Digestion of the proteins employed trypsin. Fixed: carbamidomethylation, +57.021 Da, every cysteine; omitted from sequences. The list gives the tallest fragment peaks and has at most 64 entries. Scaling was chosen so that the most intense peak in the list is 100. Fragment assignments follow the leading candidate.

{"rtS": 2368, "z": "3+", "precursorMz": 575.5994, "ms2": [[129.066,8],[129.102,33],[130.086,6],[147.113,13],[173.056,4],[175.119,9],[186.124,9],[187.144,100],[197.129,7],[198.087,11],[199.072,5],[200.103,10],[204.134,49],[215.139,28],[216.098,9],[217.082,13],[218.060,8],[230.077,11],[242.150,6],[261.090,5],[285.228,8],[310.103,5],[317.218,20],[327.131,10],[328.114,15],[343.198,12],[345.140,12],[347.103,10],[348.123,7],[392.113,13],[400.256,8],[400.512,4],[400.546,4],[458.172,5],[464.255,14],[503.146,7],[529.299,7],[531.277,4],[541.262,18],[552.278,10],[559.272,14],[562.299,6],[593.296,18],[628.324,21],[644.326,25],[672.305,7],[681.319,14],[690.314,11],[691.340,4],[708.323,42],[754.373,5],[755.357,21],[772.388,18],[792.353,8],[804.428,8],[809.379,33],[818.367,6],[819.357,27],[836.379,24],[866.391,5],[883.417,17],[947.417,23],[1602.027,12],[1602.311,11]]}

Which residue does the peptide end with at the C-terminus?
Lysine, symbol K.

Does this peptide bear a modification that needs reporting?
Yes, the peptide is modified: oxidation on M12.

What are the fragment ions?
147.113: y1; 204.134: y2; 317.218: y3; 464.255: y4; 593.296: y5; 708.323: y6; 836.379: y7; 215.139: b2; 343.198: b3; 559.272: b5; 690.314: b6; 129.102: y1-18; 130.086: y1-17; 186.124: y2-18; 400.256: y4-64; 529.299: y5-64; 644.326: y6-64; 772.388: y7-64; 818.367: y7-18; 819.357: y7-17; 947.417: y8-17; 197.129: b2-18; 541.262: b5-18; 672.305: b6-18; 187.144: a2; 531.277: a5; 198.087: int(QS-18); 199.072: int(SE-18); 200.103: int(AQ); 216.098: int(QS); 217.082: int(SE); 242.150: int(LQ); 261.090: int(EM); 327.131: int(QSE-18); 345.140: int(QSE); 348.123: int(SEM); 392.113: int(DEM(+15.99))

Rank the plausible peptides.
  TLQSEMAQQDEM(+15.99)IGK	very high